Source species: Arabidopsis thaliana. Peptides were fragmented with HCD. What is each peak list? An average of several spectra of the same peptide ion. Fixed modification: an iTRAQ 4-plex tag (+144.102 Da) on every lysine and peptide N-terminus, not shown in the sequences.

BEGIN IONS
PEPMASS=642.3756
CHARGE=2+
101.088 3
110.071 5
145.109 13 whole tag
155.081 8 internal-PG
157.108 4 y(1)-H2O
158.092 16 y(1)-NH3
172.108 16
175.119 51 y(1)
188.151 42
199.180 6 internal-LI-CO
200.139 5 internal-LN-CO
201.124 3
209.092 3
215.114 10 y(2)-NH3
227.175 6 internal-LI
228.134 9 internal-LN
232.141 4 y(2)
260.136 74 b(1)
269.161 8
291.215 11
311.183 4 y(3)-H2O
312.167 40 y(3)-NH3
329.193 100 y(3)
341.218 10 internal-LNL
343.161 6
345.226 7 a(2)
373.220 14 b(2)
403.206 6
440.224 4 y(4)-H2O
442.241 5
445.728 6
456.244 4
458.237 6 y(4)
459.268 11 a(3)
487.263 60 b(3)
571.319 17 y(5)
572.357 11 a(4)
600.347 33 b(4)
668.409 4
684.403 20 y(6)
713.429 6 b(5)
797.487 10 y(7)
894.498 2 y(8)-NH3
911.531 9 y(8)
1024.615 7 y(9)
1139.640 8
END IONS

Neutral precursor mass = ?
It comes to 1282.737 Da, via (m/z − 1.00728) × 2.

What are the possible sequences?
DLNLIIEPGR, very strong, 99%

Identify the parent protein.
Diaminopimelate decarboxylase 1, chloroplastic (LYSA1, Q949X7), residues 334 to 343 (other genes whose proteins hold it: 1).

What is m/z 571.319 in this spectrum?
The peak at m/z 571.319 belongs to y(5), i.e. the last 5 residues (IEPGR), charge 1+.